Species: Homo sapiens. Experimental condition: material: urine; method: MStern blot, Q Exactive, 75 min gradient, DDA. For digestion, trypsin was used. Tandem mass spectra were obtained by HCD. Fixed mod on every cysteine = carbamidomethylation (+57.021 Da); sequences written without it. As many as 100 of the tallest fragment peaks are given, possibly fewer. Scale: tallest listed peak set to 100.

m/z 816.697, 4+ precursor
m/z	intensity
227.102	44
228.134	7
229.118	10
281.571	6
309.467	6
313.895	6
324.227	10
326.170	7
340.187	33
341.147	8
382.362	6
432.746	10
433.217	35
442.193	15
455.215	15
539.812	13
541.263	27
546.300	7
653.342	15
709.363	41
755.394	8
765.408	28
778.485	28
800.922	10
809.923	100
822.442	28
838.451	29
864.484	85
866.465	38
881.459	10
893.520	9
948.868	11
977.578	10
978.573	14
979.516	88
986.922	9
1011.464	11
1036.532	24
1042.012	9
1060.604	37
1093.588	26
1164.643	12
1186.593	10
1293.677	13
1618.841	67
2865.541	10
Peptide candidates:
  LPIPESQVITINPELPVEEAAEDYAKKLR as its M+1 isotope (probable)
PTMs: none
Molecular formula: C147H240N36O47
Calculated mass: 3261.7497 Da
Share of listed intensity explained: 73%
Backbone bonds with an ion: 13 of 28
Protein match: 6-phosphogluconolactonase (PGLS, O95336)
Protein's organism: Homo sapiens
Stretches of unproven order: L1-I3, P4-Q7, T10-I11, P13-E14, P16-E18, A21-E22, Y24-R29
Assigned peaks:
mz,ion
778.485,y6
893.520,y7
1093.588,y9
1164.643,y10
1293.677,y11
1618.841,y14
809.923,y14^2
866.465,y15^2
979.516,y17^2
653.342,y17^3
1036.532,y18^2
324.227,b3
765.408,b7
864.484,b8
977.578,b9
800.922,y14-H2O^2
1060.604,b10-H2O
227.102,int. PE
228.134,int. QV
229.118,int. VE
326.170,int. PVE
340.187,int. IPE
341.147,int. NPE
442.193,int. PESQ
455.215,int. PVEE
541.263,int. PESQV